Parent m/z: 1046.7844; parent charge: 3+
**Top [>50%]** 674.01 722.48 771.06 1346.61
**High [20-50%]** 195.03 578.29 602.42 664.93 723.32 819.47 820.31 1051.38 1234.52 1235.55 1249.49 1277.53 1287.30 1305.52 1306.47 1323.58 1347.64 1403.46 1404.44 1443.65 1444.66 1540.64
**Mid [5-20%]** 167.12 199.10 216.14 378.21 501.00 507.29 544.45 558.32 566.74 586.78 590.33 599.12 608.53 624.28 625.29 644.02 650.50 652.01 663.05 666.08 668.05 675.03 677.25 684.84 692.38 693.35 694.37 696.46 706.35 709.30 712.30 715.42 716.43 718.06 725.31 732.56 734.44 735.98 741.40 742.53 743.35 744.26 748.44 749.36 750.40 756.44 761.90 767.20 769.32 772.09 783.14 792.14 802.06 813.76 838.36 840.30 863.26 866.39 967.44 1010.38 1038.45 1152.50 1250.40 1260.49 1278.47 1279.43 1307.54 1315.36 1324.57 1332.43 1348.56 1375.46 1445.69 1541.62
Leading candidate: [Acetyl]-S[Phospho]SS[Phospho]PSRNPTNAEAPPPPPTSTDAVAEGSSK
Chance of being right: 50%
Also possible: [Acetyl]-S[Phospho]SSPS[Phospho]RNPTNAEAPPPPPTSTDAVAEGSSK - 15%; [Acetyl]-SS[Phospho]S[Phospho]PSRNPTNAEAPPPPPTSTDAVAEGSSK - 10%; [Acetyl]-SSS[Phospho]PS[Phospho]RNPTNAEAPPPPPTSTDAVAEGSSK - 10%
From protein: Protein REVEILLE 8 (RVE8, Q8RWU3)
Location: 2-31
Fragment ions (top candidate): 199.10 = b2-98, 378.21 = y4, 507.29 = y5, 566.74 = b10-98(2+), 578.29 = y6, 602.42 = b11-98(2+), 625.29 = y13(2+), 674.01 = y14(2+), 677.25 = y7, 722.48 = y15(2+), 748.44 = y8, 771.06 = y16(2+), 819.47 = y17(2+), 820.31 = b7-98, 863.26 = y9, 1051.38 = y11, 1152.50 = y12, 1249.49 = y13, 1250.40 = y13 iso1, 1332.43 = b12-98, 1346.61 = y14, 1347.64 = y14 iso1, 1403.46 = b13-98, 1404.44 = b13-98 iso1, 1443.65 = y15, 1444.66 = y15 iso1, 1540.64 = y16, 1541.62 = y16 iso1

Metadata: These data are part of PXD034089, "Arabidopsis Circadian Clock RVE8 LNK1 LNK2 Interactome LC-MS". The sample material stems from Arabidopsis thaliana. Recorded for this sample: material: seedlings; medium: half-strength Murashige and Skoog agar with 1% sucrose; setting: 12 h light:12 h dark, 22 °C; treatment: RVE8-HFC bait; genotype: RVE8p::RVE8-HFC in rve8-1 mutant; time: ZT9. Measurements were performed with Orbitrap Fusion Lumos as the instrument. Fragment tolerance: 0.5 m/z.